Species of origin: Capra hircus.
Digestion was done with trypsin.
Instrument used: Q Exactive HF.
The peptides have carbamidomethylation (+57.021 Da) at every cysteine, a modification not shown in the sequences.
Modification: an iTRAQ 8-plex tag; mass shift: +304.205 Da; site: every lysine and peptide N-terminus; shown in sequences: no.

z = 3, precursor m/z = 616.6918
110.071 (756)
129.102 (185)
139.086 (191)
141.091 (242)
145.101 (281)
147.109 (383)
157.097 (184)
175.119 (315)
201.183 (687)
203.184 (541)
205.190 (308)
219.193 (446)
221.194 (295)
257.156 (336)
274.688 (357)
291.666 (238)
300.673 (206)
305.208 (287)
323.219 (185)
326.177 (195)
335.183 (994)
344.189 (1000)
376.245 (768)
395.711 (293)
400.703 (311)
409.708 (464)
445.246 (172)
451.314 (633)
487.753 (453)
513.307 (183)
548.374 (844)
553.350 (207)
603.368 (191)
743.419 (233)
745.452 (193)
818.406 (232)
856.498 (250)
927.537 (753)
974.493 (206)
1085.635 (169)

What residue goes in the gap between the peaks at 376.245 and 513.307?
Here the gap is 137.062, a match for histidine (H) with its residue mass of 137.059.

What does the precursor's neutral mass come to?
Result 1847.054 Da; calc: (m/z − 1.00728) × 3.

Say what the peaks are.
110.071 [imm(H)]; 129.102 [int. VG-CO]; 157.097 [int. VG]; 257.156 [b2^2]; 274.688 [y2^2]; 291.666 [b3-H2O^2]; 300.673 [b3^2]; 335.183 [b4-H2O^2]; 344.189 [b4^2]; 376.245 [b1]; 400.703 [b5-H2O^2]; 409.708 [b5^2]; 451.314 [y1]; 487.753 [b7^2]; 513.307 [b2]; 548.374 [y2]; 818.406 [b5]; 974.493 [b7]

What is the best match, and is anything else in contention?
AHSSMVGVNLPK
Certainty: 0.99

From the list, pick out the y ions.
y1 and y2.

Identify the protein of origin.
Phosphoglycerate kinase (PGK1, A0A452E122), residues 179 to 190.